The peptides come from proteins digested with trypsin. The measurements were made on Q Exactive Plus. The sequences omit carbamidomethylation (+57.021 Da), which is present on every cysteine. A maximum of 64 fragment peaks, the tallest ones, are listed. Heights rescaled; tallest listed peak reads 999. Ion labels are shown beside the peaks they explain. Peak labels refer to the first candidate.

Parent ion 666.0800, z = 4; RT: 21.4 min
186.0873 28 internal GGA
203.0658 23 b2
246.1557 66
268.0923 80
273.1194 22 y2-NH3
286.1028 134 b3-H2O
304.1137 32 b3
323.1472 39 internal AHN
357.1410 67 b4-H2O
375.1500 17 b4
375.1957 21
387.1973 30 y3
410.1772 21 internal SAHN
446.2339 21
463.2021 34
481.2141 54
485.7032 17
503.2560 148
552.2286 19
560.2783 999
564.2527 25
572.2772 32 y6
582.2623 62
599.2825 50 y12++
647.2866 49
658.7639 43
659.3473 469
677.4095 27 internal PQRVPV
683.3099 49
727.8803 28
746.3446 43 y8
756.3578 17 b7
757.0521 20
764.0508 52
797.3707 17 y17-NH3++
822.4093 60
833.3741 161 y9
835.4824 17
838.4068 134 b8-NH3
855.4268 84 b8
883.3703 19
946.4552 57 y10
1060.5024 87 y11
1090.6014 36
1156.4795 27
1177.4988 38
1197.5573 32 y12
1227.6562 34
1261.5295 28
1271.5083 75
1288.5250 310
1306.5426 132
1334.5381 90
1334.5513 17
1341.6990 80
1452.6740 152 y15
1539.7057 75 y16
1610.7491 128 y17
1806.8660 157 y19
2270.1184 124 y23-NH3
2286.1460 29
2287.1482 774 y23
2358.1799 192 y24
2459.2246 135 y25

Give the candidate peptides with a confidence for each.
DSTAPQRVPVASPSAHNISSSGGAPDR
Conf.: very strong, 99%

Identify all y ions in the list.
y3, y6, y8, y9, y10, y11, y12, y15, y16, y17, y19, y23, y24 and y25.

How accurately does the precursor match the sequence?
Error +0.2 ppm vs. calculated m/z 666.0798.

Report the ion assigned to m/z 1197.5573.
The identity of the m/z 1197.5573 peak is y12: the last 12 residues (HNISSSGGAPDR), charge 1+.